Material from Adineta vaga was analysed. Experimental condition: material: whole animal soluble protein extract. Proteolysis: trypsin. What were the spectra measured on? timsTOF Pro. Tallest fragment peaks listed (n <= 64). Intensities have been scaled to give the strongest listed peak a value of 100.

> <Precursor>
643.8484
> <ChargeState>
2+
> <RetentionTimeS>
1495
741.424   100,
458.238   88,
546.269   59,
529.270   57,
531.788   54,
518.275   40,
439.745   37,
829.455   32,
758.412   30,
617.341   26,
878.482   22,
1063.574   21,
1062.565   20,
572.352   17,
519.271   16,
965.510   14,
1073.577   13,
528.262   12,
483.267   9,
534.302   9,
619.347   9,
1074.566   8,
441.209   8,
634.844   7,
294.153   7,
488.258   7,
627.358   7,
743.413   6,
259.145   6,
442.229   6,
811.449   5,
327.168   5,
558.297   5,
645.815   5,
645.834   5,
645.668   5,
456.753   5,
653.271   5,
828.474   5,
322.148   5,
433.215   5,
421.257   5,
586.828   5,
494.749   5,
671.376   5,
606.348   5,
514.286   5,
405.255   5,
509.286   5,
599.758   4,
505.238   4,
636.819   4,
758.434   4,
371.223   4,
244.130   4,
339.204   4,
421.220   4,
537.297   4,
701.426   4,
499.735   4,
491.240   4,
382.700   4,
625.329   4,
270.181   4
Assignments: 458.238 [y4]; 529.270 [y5 +A]; 741.424 [y7 +VL]; 371.223 [y7 2+]; 878.482 [y8 +H]; 439.745 [y8 2+]; 965.510 [y9 +S]; 483.267 [y9 2+]; 1062.565 [y10 +P]; 531.788 [y10 2+]; 546.269 [b5]; 758.412 [b7 +VL]; 829.455 [b8 +A]; 441.209 [y4-NH3]; 625.329 [y6-NH3]; 528.262 [b5-H2O]; 811.449 [b8-H2O]; 518.275 [a5]; 634.844 [p-H2O 2+]; 322.148 [PSH internal]; 339.204 [LAPG internal]; 421.220 [PSHV internal]; 421.257 [HVLA internal]; 534.302 [PSHVL internal]; 1063.574 [y10 iso1]
Best candidate: (-17.03)-QLPSHVLAPGER 0.99
PTMs: cyclisation to pyroglutamate on the N-terminus
Error: +3.4 ppm
Matched intensity: 72%
Bonds covered: 6 of 11
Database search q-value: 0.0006
Measured neutral mass: 1285.682 Da
Order not fixed by the main ion series: Q1-L2, V6-L7, P9-R12